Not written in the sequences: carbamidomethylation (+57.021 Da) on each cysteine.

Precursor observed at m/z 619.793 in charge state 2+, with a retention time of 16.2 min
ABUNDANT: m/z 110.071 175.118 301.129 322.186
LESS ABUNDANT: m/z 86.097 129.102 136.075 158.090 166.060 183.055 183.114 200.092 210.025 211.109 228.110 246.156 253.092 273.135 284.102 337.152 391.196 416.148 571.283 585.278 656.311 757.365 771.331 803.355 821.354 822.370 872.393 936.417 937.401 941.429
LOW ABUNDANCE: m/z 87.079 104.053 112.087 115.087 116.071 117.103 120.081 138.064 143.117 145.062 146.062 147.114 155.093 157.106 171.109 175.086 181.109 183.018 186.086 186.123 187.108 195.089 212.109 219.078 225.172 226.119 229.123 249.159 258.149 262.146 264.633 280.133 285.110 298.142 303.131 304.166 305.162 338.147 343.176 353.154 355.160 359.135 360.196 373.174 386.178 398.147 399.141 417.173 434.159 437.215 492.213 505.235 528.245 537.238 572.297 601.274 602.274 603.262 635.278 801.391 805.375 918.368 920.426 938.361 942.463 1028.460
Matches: {"VQ(-nh3)SGLDAGHSER": "fair"}
Marked peaks: 86.097 imm L/I | 110.071 imm H | 112.087 imm R-NH3 | 158.090 y1-NH3 | 175.118 y1 | 183.114 a2 | 211.109 b2 | 280.133 b3-H2O | 298.142 b3 | 304.166 y2 | 337.152 b4-H2O | 353.154 internal AGHS | 355.160 b4 | 373.174 internal SGLD | 386.178 y7++ | 391.196 y3 | 528.245 y4 | 585.278 y5 | 656.311 y6 | 771.331 y7 | 941.429 y9 | 1028.460 y10

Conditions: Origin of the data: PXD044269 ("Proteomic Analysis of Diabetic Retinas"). Organism: Mus musculus. The sample: strain: C57BL/6J; material: retina; extract: global proteome (no glycan enrichment). The enzyme used for digestion was trypsin. Instrument = LTQ Orbitrap Velos; fragmentation = HCD.